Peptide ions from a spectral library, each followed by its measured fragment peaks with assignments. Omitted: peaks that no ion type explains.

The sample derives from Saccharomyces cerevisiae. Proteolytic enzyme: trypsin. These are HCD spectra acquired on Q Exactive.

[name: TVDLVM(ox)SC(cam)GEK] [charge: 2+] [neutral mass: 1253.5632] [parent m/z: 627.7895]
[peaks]
peak 129.103 I=26 y1-H2O+; peak 130.087 I=11 y1-NH3+; peak 147.113 I=16 y1+;
peak 173.129 I=100 a2+; peak 201.123 I=34 b2+; peak 316.151 I=24 b3+;
peak 580.240 I=9 y5+; peak 663.273 I=10 y6-CH4SO+; peak 727.276 I=23 y6+;
peak 826.337 I=21 y7+; peak 939.436 I=9 y8+; peak 1054.458 I=48 y9+
How sure: near certain, 99%